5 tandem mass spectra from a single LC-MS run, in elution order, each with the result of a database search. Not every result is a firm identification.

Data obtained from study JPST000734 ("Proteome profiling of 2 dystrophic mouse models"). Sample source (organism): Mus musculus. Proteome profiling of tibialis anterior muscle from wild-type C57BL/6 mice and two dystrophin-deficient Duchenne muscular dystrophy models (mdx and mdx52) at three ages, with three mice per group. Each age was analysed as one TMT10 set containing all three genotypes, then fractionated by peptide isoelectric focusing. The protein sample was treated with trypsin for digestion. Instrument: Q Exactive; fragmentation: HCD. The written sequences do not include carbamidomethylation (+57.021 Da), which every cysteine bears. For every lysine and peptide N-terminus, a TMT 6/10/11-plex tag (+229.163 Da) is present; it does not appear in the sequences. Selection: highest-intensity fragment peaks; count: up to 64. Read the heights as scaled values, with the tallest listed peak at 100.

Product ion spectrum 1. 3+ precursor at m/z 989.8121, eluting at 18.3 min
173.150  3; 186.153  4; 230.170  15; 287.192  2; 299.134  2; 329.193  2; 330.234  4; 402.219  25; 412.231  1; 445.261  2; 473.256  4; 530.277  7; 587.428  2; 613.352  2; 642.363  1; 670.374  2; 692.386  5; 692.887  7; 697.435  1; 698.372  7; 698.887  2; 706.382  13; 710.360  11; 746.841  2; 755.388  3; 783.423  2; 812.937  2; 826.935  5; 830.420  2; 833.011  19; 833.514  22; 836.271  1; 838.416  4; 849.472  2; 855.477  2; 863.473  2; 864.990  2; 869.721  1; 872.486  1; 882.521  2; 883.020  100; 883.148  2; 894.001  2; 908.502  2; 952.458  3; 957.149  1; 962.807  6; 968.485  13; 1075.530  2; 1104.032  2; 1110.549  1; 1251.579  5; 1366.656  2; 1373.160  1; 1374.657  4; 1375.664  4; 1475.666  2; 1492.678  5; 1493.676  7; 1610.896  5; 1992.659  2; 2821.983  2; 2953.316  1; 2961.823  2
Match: GDAGPAGP(ox)KGEPGSP(ox)GENGAP(ox)GQM(ox)GPR - 0.35
Fragment assignments:
173.150  3 <unknown>; 186.153  4 <unknown>; 230.170  15 <tag ion>; 287.192  2 <b1>; 299.134  2 <P(ox)GQ internal>; 329.193  2 <y3>; 330.234  4 <unknown>; 402.219  25 <b2>; 412.231  1 <y4-CH4SO>; 445.261  2 <a3>; 473.256  4 <b3>; 530.277  7 <b4>; 587.428  2 <unknown>; 613.352  2 <b9²⁺>; 642.363  1 <unknown>; 670.374  2 <a6>; 692.386  5 <unknown>; 692.887  7 <unknown>; 697.435  1 <unknown>; 698.372  7 <b6>; 698.887  2 <unknown>; 706.382  13 <b11²⁺>; 710.360  11 <y7-CH4SO>; 746.841  2 <unknown>; 755.388  3 <b7>; 783.423  2 <b13²⁺>; 812.937  2 <unknown>; 826.935  5 <b14²⁺>; 830.420  2 <unknown>; 833.011  19 <unknown>; 833.514  22 <unknown>; 836.271  1 <unknown>; 838.416  4 <y9-CH4SO>; 849.472  2 <unknown>; 855.477  2 <unknown>; 863.473  2 <unknown>; 864.990  2 <unknown>; 869.721  1 <unknown>; 872.486  1 <unknown>; 882.521  2 <unknown>; 883.020  100 <unknown>; 883.148  2 <unknown>; 894.001  2 <unknown>; 908.502  2 <unknown>; 952.458  3 <y10-CH4SO>; 957.149  1 <unknown>; 962.807  6 <unknown>; 968.485  13 <prec-CH4SO³⁺>; 1075.530  2 <unknown>; 1104.032  2 <unknown>; 1110.549  1 <unknown>; 1251.579  5 <y13-CH4SO>; 1366.656  2 <unknown>; 1373.160  1 <unknown>; 1374.657  4 <unknown>; 1375.664  4 <unknown>; 1475.666  2 <unknown>; 1492.678  5 <y16-CH4SO>; 1493.676  7 <y16-CH4SO 13C>; 1610.896  5 <unknown>; 1992.659  2 <unknown>; 2821.983  2 <unknown>; 2953.316  1 <unknown>; 2961.823  2 <unknown>

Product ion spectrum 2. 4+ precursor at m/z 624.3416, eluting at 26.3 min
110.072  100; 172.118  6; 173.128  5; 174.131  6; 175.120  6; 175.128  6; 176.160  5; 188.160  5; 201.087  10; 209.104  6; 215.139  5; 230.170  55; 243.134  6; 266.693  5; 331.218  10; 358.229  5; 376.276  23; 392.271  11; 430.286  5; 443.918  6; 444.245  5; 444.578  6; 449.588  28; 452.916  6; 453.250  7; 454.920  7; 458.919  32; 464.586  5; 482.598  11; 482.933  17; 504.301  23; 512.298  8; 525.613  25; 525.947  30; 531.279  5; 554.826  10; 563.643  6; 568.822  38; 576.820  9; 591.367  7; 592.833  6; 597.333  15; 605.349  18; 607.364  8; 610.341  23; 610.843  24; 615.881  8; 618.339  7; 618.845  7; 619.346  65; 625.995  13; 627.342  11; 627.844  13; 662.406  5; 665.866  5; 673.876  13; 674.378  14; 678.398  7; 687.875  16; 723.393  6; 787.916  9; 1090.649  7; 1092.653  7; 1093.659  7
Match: no confident match

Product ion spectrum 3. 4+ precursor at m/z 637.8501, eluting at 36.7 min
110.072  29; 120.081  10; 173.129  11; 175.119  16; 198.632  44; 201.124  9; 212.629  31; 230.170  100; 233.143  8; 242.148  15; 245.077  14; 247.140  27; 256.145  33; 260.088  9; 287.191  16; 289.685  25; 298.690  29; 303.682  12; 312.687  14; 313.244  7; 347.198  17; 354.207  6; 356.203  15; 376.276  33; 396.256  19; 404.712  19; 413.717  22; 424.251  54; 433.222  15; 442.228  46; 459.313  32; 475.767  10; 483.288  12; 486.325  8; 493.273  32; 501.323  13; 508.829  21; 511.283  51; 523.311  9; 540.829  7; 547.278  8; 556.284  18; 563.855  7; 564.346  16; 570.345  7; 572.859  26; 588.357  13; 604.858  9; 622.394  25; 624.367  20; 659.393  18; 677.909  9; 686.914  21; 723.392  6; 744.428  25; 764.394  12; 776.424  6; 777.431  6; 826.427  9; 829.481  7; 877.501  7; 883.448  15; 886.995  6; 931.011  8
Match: GHSLSDGLDEVQKAEM(ox)K isolated at M+1 - 0.99
Intensity explained: 74%
Fragment assignments:
110.072  29 <H immonium>; 120.081  10 <unknown>; 173.129  11 <SL-CO internal>; 175.119  16 <unknown>; 198.632  44 <unknown>; 201.124  9 <SL internal>; 212.629  31 <b2²⁺>; 230.170  100 <tag ion>; 233.143  8 <unknown>; 242.148  15 <unknown>; 245.077  14 <DE internal>; 247.140  27 <b3-H2O²⁺>; 256.145  33 <b3²⁺>; 260.088  9 <SDG internal>; 287.191  16 <b1>; 289.685  25 <unknown>; 298.690  29 <unknown>; 303.682  12 <b4-H2O²⁺>; 312.687  14 <b4²⁺>; 313.244  7 <unknown>; 347.198  17 <b5-H2O²⁺>; 354.207  6 <unknown>; 356.203  15 <b5²⁺>; 376.276  33 <y1>; 396.256  19 <a2>; 404.712  19 <b6-H2O²⁺>; 413.717  22 <b6²⁺>; 424.251  54 <b2>; 433.222  15 <b7-H2O²⁺>; 442.228  46 <b7²⁺>; 459.313  32 <y2-CH4SO>; 475.767  10 <unknown>; 483.288  12 <a3>; 486.325  8 <QK internal>; 493.273  32 <b3-H2O>; 501.323  13 <unknown>; 508.829  21 <y5-CH4SO²⁺>; 511.283  51 <b3>; 523.311  9 <y2>; 540.829  7 <y5²⁺>; 547.278  8 <b9-H2O²⁺>; 556.284  18 <b9²⁺>; 563.855  7 <unknown>; 564.346  16 <unknown>; 570.345  7 <unknown>; 572.859  26 <y6-CH4SO²⁺>; 588.357  13 <y3-CH4SO>; 604.858  9 <y6²⁺>; 622.394  25 <unknown>; 624.367  20 <b4>; 659.393  18 <y4-CH4SO>; 677.909  9 <unknown>; 686.914  21 <unknown>; 723.392  6 <y4>; 744.428  25 <y9-CH4SO²⁺>; 764.394  12 <unknown>; 776.424  6 <y9²⁺>; 777.431  6 <unknown>; 826.427  9 <b6>; 829.481  7 <unknown>; 877.501  7 <unknown>; 883.448  15 <b7>; 886.995  6 <unknown>; 931.011  8 <unknown>

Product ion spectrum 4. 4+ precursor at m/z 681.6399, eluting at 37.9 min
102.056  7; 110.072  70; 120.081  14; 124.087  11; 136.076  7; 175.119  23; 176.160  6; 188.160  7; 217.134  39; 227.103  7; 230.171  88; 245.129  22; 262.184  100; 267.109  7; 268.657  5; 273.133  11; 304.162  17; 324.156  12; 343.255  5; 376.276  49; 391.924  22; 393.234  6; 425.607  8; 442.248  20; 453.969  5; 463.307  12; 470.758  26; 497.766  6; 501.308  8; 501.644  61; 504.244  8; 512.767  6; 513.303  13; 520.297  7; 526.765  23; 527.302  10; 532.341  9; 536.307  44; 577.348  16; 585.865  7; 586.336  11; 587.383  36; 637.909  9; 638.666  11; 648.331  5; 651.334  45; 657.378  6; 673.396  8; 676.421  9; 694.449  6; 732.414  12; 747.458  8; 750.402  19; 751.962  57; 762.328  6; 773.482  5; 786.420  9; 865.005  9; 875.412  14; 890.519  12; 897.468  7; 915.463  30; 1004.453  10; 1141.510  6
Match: KKNDTLDPEPFVDCK isolated at M+1 - 0.99
Intensity explained: 43%
Fragment assignments:
102.056  7 <E immonium>; 110.072  70 <unknown>; 120.081  14 <F immonium>; 124.087  11 <unknown>; 136.076  7 <unknown>; 175.119  23 <unknown>; 176.160  6 <unknown>; 188.160  7 <unknown>; 217.134  39 <unknown>; 227.103  7 <unknown>; 230.171  88 <tag ion>; 245.129  22 <unknown>; 262.184  100 <unknown>; 267.109  7 <unknown>; 268.657  5 <y2²⁺>; 273.133  11 <unknown>; 304.162  17 <unknown>; 324.156  12 <PEP internal>; 343.255  5 <unknown>; 376.276  49 <y1>; 391.924  22 <b4³⁺>; 393.234  6 <unknown>; 425.607  8 <b5³⁺>; 442.248  20 <unknown>; 453.969  5 <unknown>; 463.307  12 <unknown>; 470.758  26 <unknown>; 497.766  6 <y6²⁺>; 501.308  8 <unknown>; 501.644  61 <b7³⁺>; 504.244  8 <unknown>; 512.767  6 <unknown>; 513.303  13 <unknown>; 520.297  7 <unknown>; 526.765  23 <unknown>; 527.302  10 <unknown>; 532.341  9 <unknown>; 536.307  44 <y2>; 577.348  16 <unknown>; 585.865  7 <unknown>; 586.336  11 <unknown>; 587.383  36 <b4²⁺>; 637.909  9 <b5²⁺>; 638.666  11 <unknown>; 648.331  5 <unknown>; 651.334  45 <y3>; 657.378  6 <unknown>; 673.396  8 <unknown>; 676.421  9 <unknown>; 694.449  6 <b6²⁺>; 732.414  12 <unknown>; 747.458  8 <unknown>; 750.402  19 <y4>; 751.962  57 <b7²⁺>; 762.328  6 <unknown>; 773.482  5 <unknown>; 786.420  9 <unknown>; 865.005  9 <b9²⁺>; 875.412  14 <unknown>; 890.519  12 <unknown>; 897.468  7 <y5>; 915.463  30 <unknown>; 1004.453  10 <unknown>; 1141.510  6 <unknown>

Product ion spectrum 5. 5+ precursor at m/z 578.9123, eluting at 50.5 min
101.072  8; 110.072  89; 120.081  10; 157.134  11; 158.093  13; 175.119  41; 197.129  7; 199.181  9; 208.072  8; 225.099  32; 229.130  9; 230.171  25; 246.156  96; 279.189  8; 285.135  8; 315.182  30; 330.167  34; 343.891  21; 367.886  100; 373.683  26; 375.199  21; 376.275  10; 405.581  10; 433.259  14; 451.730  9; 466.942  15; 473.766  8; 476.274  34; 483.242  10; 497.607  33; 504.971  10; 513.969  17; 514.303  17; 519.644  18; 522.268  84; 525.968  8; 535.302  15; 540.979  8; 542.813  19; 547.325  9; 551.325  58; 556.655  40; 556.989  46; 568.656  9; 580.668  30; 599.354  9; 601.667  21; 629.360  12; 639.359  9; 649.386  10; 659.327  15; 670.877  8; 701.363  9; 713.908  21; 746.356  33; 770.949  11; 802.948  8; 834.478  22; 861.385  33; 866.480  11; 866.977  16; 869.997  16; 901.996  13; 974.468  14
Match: RQN(deam)KDLM(ox)ELQALIDSHFEAR isolated at M+1 - 0.80; RQ(deam)NKDLM(ox)ELQALIDSHFEAR isolated at M+1 - 0.10
Fragment assignments (best match):
101.072  8 <Q immonium>; 110.072  89 <H immonium>; 120.081  10 <F immonium>; 157.134  11 <unknown>; 158.093  13 <y1-NH3>; 175.119  41 <y1>; 197.129  7 <unknown>; 199.181  9 <unknown>; 208.072  8 <unknown>; 225.099  32 <SH internal>; 229.130  9 <y2-NH3>; 230.171  25 <tag ion>; 246.156  96 <y2>; 279.189  8 <unknown>; 285.135  8 <HF internal>; 315.182  30 <b3²⁺>; 330.167  34 <y5²⁺>; 343.891  21 <unknown>; 367.886  100 <b5³⁺>; 373.683  26 <y6²⁺>; 375.199  21 <y3>; 376.275  10 <unknown>; 405.581  10 <b6³⁺>; 433.259  14 <unknown>; 451.730  9 <unknown>; 466.942  15 <unknown>; 473.766  8 <unknown>; 476.274  34 <unknown>; 483.242  10 <unknown>; 497.607  33 <b8³⁺>; 504.971  10 <unknown>; 513.969  17 <unknown>; 514.303  17 <unknown>; 519.644  18 <unknown>; 522.268  84 <y4>; 525.968  8 <unknown>; 535.302  15 <b9³⁺>; 540.979  8 <unknown>; 542.813  19 <b5-NH3²⁺>; 547.325  9 <unknown>; 551.325  58 <b5²⁺>; 556.655  40 <unknown>; 556.989  46 <unknown>; 568.656  9 <unknown>; 580.668  30 <unknown>; 599.354  9 <b6-NH3²⁺>; 601.667  21 <b11³⁺>; 629.360  12 <b3>; 639.359  9 <b12³⁺>; 649.386  10 <unknown>; 659.327  15 <y5>; 670.877  8 <unknown>; 701.363  9 <unknown>; 713.908  21 <unknown>; 746.356  33 <y6>; 770.949  11 <unknown>; 802.948  8 <unknown>; 834.478  22 <unknown>; 861.385  33 <y7>; 866.480  11 <b10²⁺>; 866.977  16 <b10²⁺ 13C>; 869.997  16 <unknown>; 901.996  13 <b11²⁺>; 974.468  14 <y8>